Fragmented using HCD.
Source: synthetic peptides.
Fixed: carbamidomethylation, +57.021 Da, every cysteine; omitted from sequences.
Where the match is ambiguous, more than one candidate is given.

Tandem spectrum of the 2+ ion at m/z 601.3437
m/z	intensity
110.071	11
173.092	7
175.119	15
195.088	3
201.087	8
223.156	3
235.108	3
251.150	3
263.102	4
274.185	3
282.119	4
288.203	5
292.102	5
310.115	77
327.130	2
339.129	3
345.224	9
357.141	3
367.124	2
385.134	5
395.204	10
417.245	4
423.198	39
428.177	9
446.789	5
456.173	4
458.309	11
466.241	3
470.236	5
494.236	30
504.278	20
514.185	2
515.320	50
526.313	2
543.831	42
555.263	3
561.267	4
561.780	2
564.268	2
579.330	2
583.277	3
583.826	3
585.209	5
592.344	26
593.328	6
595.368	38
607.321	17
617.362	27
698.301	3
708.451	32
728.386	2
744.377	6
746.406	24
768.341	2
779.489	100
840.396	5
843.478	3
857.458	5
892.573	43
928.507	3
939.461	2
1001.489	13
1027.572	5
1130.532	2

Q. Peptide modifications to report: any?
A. No, none.

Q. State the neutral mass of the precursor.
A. 1200.673 Da = 2 × (m/z − 1.00728).

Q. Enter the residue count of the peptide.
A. Residues: 11.

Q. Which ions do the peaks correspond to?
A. 175.119 is y1 +R, 274.185 is y2 +V, 345.224 is y3 +A, 458.309 is y4 +L, 595.368 is y5 +H, 708.451 is y6 +L, 779.489 is y7 +A, 892.573 is y8 +I, 446.789 is y8²⁺, 515.320 is y9²⁺ +H, 543.831 is y10²⁺ +G, 310.115 is b3 +DGH, 423.198 is b4 +I, 494.236 is b5 +A, 607.321 is b6 +L, 744.377 is b7 +H, 857.458 is b8 +L, 928.507 is b9 +A, 1027.572 is b10 +V, 292.102 is b3-H2O, 282.119 is a3, 395.204 is a4, 466.241 is a5, 579.330 is a6, 592.344 is p-H2O²⁺, 195.088 is internal-GH, 223.156 is internal-HI-CO, 251.150 is internal-HI, 110.071 is immonium H

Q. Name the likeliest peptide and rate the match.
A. DGHIALHLAVR 0.99